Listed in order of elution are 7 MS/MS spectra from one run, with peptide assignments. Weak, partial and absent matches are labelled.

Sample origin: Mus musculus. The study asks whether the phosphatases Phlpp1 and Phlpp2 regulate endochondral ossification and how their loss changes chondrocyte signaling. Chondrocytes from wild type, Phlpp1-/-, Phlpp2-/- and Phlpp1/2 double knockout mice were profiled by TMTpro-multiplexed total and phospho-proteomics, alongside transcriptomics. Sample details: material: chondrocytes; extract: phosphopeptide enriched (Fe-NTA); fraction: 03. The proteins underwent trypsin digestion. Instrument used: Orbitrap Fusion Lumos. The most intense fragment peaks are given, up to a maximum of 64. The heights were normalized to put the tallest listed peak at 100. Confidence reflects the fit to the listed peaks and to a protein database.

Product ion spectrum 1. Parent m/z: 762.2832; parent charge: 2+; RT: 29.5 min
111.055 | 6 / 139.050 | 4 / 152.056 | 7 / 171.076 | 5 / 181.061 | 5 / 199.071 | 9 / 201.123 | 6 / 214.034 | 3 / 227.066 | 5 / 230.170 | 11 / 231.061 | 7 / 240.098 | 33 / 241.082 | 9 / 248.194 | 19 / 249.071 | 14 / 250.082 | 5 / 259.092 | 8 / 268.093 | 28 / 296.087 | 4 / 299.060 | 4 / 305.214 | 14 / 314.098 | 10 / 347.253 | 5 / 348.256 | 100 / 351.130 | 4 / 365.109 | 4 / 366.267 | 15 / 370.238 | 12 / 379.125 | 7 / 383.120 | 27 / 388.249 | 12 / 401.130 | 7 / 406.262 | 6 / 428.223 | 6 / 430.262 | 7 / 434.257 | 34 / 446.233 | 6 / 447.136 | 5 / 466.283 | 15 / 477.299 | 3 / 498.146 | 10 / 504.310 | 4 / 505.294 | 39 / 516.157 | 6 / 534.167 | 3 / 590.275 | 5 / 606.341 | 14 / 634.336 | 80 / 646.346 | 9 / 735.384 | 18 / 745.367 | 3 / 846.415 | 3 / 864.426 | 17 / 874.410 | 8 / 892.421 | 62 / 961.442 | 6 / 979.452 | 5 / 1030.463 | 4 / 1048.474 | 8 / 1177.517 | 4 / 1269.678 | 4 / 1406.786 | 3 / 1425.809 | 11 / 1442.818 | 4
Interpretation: [+304.2071]-EAEEESS[+79.9663]EDD
Estimated confidence: near certain, 98%
Explained peaks: y(2)-H2O 231.061, y(2) 249.071, cleaved tag 305.214, a(1) 406.262, b(1) 434.257, y(4)-H3PO4 447.136, a(2) 477.299, b(2) 505.294, y(5)-H3PO4 534.167, a(3) 606.341, b(3) 634.336, b(4)-H2O 745.367, a(5) 864.426, b(5)-H2O 874.410, b(5) 892.421, b(6)-H2O 961.442, b(6) 979.452, b(7)-H3PO4 1048.474, b(8)-H3PO4 1177.517

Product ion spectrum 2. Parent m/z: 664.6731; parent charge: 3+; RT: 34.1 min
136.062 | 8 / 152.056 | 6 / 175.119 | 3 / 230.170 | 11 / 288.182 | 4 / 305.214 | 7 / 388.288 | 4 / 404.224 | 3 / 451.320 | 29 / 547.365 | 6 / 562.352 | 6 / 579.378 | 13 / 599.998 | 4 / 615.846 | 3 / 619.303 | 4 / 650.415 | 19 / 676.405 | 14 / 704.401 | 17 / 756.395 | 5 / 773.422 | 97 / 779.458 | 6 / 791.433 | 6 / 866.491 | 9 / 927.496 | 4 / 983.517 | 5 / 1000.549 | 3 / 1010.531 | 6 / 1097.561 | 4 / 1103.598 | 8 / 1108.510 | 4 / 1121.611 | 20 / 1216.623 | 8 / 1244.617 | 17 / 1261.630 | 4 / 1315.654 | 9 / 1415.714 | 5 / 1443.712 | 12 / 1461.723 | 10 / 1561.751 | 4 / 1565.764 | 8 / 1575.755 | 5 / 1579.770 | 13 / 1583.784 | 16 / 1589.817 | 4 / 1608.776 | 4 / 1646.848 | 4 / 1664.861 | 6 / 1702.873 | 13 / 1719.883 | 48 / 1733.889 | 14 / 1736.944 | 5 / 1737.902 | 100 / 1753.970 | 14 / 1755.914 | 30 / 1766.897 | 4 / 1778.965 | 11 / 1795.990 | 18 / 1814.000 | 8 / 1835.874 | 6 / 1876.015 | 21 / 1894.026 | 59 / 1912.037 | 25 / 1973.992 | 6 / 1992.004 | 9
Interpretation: [+304.2071]-RNES[+79.9663]PGTSEAQK[+304.2071]
Estimated confidence: very likely, 85%
Competing matches: [+304.2071]-RNESPGT[+79.9663]SEAQK[+304.2071], long shot, 10%
The site of the modification is ambiguous.
Explained peaks (best match): b(2)++ 288.182, cleaved tag 305.214, y(1) 451.320, a(2) 547.365, y(2)-NH3 562.352, y(2) 579.378, y(3) 650.415, a(3) 676.405, b(3) 704.401, b(4)-H3PO4 773.422, y(4) 779.458, y(5) 866.491, b(6)-H3PO4 927.496, y(8)-H2O 1103.598, b(7)-H2O 1108.510, y(8) 1121.611, b(9)-H3PO4 1244.617, b(10)-H3PO4 1315.654, b(11)-H3PO4 1443.712, precursor 1992.004

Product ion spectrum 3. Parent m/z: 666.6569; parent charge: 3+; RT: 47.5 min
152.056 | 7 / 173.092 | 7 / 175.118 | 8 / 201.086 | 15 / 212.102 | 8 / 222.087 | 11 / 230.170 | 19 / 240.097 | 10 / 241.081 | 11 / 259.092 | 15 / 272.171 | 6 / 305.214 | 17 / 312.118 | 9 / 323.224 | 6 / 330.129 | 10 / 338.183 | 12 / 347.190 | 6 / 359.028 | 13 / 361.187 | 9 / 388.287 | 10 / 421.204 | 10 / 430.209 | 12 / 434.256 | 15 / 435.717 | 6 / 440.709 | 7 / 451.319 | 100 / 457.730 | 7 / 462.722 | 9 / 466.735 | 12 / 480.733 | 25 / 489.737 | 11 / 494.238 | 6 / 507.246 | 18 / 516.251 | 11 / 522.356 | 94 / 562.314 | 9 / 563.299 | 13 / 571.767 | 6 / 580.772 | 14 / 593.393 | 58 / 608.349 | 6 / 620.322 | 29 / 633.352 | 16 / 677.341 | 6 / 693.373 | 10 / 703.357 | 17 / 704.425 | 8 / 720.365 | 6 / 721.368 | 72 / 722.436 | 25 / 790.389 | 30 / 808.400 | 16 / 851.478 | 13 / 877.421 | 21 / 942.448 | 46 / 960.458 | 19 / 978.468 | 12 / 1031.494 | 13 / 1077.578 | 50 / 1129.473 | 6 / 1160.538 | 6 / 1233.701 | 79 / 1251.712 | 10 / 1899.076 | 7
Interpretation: [+304.2071]-EEGTSS[+79.9663]TAEEAAK[+304.2071]
Estimated confidence: likely, 80%
Competing matches: [+304.2071]-EEGTSST[+79.9663]AEEAAK[+304.2071], long shot, 15%
The site of the modification is ambiguous.
Explained peaks (best match): internal TA 173.092, internal AE 201.086, internal EE-H2O 241.081, internal EE 259.092, cleaved tag 305.214, internal AEE-H2O 312.118, internal AEE 330.129, b(1) 434.256, y(1) 451.319, y(2) 522.356, b(2) 563.299, y(3) 593.393, b(3) 620.322, a(4) 693.373, b(4)-H2O 703.357, y(4)-H2O 704.425, b(4) 721.368, y(4) 722.436, b(5)-H2O 790.389, b(5) 808.400, y(5) 851.478, b(6)-H3PO4 877.421, b(7)-H3PO4 978.468, b(8)-H2O 1129.473

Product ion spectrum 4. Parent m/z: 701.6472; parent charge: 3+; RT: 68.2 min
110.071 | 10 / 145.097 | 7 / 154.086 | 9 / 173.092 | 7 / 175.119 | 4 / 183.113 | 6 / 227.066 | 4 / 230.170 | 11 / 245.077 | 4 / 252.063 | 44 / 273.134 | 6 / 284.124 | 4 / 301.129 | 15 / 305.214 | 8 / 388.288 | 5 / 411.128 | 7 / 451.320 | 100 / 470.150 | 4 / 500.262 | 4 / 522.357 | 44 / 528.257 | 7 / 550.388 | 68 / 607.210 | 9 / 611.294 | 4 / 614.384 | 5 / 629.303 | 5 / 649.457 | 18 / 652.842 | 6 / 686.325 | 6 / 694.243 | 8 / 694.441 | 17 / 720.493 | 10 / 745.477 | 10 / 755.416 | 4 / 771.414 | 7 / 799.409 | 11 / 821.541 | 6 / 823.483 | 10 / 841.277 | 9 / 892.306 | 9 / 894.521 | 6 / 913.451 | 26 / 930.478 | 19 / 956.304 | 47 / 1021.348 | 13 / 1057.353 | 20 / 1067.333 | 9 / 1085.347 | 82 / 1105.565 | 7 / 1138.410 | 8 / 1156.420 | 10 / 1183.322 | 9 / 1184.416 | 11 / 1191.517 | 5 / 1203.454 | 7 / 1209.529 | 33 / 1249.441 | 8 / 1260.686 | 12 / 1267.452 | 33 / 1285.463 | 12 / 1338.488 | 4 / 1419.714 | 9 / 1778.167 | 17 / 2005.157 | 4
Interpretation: [+42.0106]-SDQDHS[+79.9663]M[+15.9949]DEVTAVVK[+304.2071]
Estimated confidence: toss-up, 50%
Competing matches: [+42.0106]-S[+79.9663]DQDHSM[+15.9949]DEVTAVVK[+304.2071], toss-up, 50%
The site of the modification is ambiguous.
Explained peaks (best match): immonium H 110.071, internal TA-CO 145.097, internal TA 173.092, b(2)-H2O 227.066, b(2) 245.077, cleaved tag 305.214, y(1) 451.320, b(4)-H2O 470.150, y(2) 550.388, b(5)-H2O 607.210, y(3) 649.457, b(6)-H3PO4 694.243, y(4) 720.493, y(5) 821.541, b(7)-H3PO4 841.277, b(8)-H3PO4 956.304, b(9)-H3PO4 1085.347, b(9) 1183.322, b(10)-H3PO4 1184.416, b(11)-H3PO4 1285.463

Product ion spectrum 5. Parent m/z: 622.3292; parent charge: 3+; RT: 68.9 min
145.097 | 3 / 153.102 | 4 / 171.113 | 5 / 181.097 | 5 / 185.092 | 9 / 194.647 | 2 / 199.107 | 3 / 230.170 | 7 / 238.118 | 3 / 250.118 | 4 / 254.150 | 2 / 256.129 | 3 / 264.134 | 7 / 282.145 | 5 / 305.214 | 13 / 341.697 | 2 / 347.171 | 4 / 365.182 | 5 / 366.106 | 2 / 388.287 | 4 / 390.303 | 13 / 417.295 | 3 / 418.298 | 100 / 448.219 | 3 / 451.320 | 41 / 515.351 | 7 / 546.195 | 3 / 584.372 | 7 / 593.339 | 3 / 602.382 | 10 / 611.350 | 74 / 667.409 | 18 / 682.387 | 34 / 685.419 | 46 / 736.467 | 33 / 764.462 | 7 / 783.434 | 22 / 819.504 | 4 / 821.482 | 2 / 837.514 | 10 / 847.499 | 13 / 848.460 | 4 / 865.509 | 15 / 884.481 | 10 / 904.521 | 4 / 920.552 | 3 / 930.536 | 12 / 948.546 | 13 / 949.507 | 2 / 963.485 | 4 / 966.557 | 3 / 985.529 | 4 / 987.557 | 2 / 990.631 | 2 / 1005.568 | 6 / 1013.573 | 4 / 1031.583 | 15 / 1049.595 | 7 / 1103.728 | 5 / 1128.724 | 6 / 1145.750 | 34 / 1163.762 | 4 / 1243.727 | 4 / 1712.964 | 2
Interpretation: [+304.2071]-LPST[+79.9663]PTTTAC[+57.0215]K[+304.2071]
Estimated confidence: near certain, 98%
Explained peaks: internal PT-CO 171.113, internal PT-H2O 181.097, internal PS 185.092, internal PT 199.107, cleaved tag 305.214, y(3)++ 341.697, internal PST[+79.9663] 366.106, a(1) 390.303, b(1) 418.298, y(1) 451.320, b(2) 515.351, b(3)-H2O 584.372, y(2)-H2O 593.339, b(3) 602.382, y(2) 611.350, y(3) 682.387, b(4)-H3PO4 685.419, y(4) 783.434, y(5) 884.481, b(6)-H2O 963.485, y(6) 985.529

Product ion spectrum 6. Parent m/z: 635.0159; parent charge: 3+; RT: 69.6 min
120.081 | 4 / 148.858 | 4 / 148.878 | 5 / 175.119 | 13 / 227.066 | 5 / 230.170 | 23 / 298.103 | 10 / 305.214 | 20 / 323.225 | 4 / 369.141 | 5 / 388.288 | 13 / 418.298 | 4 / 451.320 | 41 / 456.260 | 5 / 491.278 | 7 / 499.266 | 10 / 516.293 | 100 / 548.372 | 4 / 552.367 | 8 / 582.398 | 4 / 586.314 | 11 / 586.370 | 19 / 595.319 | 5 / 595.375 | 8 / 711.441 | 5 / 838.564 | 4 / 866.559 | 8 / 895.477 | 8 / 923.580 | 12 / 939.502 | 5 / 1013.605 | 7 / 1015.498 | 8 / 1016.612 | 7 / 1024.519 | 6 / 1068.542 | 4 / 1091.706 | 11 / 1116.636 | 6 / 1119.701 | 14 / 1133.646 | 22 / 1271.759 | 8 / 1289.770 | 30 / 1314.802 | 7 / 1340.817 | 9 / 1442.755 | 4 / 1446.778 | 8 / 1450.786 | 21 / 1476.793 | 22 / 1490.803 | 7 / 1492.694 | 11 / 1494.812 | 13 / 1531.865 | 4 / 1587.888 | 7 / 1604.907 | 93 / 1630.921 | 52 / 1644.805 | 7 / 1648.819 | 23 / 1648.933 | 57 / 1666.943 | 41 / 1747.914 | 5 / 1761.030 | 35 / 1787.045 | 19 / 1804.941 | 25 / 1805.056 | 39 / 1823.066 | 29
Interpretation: [+304.2071]-K[+304.2071]EGPVTS[+79.9663]PPFR
Estimated confidence: very likely, 85%
Competing matches: [+304.2071]-K[+304.2071]EGPVT[+79.9663]SPPFR, long shot, 15%
The site of the modification is ambiguous.
Explained peaks (best match): immonium F 120.081, y(1) 175.119, cleaved tag 305.214, y(4)-NH3 499.266, y(4) 516.293, a(2) 838.564, b(2) 866.559, b(3) 923.580, y(9)-H3PO4 939.502, y(10)-H3PO4 1068.542, a(5) 1091.706, b(5) 1119.701, b(7)-H3PO4 1289.770

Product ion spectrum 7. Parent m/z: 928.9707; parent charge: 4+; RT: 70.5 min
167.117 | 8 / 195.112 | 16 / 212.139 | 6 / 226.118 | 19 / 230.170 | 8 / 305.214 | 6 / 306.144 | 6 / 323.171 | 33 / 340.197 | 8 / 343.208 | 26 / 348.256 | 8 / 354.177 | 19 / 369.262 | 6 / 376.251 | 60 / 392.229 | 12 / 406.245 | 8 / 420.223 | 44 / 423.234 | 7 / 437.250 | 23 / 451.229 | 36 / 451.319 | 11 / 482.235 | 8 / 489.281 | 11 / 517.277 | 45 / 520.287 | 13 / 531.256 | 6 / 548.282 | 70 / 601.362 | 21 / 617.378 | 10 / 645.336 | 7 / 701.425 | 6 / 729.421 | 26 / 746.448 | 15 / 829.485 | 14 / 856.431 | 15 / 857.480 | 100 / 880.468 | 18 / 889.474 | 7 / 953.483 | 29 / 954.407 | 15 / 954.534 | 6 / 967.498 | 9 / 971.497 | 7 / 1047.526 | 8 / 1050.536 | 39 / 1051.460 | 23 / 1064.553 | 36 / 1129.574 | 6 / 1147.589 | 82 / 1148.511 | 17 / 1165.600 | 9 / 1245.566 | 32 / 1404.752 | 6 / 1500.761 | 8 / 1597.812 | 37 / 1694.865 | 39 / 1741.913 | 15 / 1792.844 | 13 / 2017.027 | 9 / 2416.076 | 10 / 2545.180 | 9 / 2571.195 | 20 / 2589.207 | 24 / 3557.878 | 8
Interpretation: [+304.2071]-APQQQPPPQQPPPPQPPPQQPPPPPSYS[+79.9663]PAR
Estimated confidence: very likely, 85%
Competing matches: [+304.2071]-APQQQPPPQQPPPPQPPPQQPPPPPS[+79.9663]YSPAR, long shot, 15%
The site of the modification is ambiguous.
Explained peaks (best match): internal PP-CO 167.117, internal PP 195.112, internal PQ 226.118, cleaved tag 305.214, internal QPP 323.171, y(3) 343.208, a(1) 348.256, internal PQQ 354.177, b(1) 376.251, internal QPPP 420.223, internal QQPP 451.229, internal PQQQ 482.235, internal PPPPQ 517.277, internal PPPQQ 548.282, b(3) 601.362, internal PPPQQP 645.336, a(4) 701.425, b(4) 729.421, a(5) 829.485, y(8)-H3PO4 856.431, b(5) 857.480, y(9)-H3PO4 953.483, y(8) 954.407, b(6) 954.534, y(10)-H3PO4 1050.536, y(9) 1051.460, y(11)-H3PO4 1147.589, y(10) 1148.511, y(11) 1245.566, b(10) 1404.752, y(14)-H3PO4 1500.761, y(15)-H3PO4 1597.812, y(16)-H3PO4 1694.865, y(16) 1792.844, y(19)-H3PO4 2017.027